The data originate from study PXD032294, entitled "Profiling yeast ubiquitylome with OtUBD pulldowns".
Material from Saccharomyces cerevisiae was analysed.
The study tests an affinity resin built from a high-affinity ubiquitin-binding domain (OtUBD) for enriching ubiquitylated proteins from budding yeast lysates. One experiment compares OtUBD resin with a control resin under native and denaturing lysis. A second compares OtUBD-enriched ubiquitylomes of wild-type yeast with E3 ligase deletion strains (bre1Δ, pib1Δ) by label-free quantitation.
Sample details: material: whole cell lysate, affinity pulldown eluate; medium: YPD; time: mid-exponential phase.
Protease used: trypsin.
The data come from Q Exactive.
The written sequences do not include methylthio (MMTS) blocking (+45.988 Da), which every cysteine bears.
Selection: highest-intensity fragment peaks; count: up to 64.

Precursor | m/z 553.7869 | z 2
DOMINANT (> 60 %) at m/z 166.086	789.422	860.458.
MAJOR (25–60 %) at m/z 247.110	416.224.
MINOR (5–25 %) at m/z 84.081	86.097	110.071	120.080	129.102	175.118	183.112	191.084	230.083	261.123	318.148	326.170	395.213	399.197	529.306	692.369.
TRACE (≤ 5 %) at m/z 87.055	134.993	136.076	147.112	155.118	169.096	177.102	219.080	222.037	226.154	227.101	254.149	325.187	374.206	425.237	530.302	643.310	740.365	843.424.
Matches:
1. VM(+15.99)APYLPGSR (very strong, 99%)
Modifications: oxidation on M2
Formula: C49H79N13O14S
Monoisotopic mass: 1105.5590 Da
Error: +0.2 ppm
Bonds covered: 6 of 9
Protein: 26S proteasome regulatory subunit RPN2 (RPN2, P32565)
Organism: Saccharomyces cerevisiae
Order not shown by the fragments: V1-M2, P7-S9
Fragment ions:
175.12 → y1
416.22 → y4
529.31 → y5
692.37 → y6
789.42 → y7
395.21 → y7^2+
860.46 → y8
247.11 → b2
318.15 → b3
399.20 → y4-17
843.42 → y8-17
183.11 → b2-64
254.15 → b3-64
169.10 → int. AP
191.08 → int. M(+15.99)A-28
219.08 → int. M(+15.99)A
261.12 → int. PY
374.21 → int. PYL
86.10 → immonium L/I
136.08 → immonium Y